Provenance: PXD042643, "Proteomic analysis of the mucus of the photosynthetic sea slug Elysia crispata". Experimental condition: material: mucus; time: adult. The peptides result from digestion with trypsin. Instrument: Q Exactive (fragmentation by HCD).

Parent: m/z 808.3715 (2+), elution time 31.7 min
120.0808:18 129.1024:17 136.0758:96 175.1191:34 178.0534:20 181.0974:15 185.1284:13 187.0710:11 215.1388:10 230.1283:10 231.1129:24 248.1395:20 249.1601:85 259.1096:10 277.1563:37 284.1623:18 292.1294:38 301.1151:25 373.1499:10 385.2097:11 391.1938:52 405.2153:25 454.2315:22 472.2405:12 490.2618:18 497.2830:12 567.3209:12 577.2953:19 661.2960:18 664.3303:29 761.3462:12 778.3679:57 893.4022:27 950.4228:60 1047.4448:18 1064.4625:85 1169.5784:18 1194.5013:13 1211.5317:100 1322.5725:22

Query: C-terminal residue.
Arginine, i.e. R.

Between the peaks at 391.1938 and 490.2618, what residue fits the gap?
Peak-to-peak difference 99.0680; matches valine (V), residue mass 99.0684.

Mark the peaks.
1211.53: y11 | 136.08: imm(Y) | 249.16: a2 | 1064.46: y10 | 950.42: y9 | 778.37: y7 | 391.19: y3 | 292.13: internal YQ | 277.16: b2 | 175.12: y1 | 664.33: y6 | 893.40: y8 | 405.22: b3 | 1322.57: y12-NH3 | 577.30: y5 | 490.26: y4 | 120.08: imm(F) | 661.30: y12-H2O++ | 1047.44: y10-NH3 | 1194.50: y11-NH3 | 761.35: y7-NH3

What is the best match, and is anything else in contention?
LYQFNGDNSSVSER
Confidence: high

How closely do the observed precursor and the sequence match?
+0.6 ppm, based on a calculated m/z of 808.3710.

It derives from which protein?
Actin-modulator (RRG08_012697, A0AAE1DWH0), residues 207 to 220.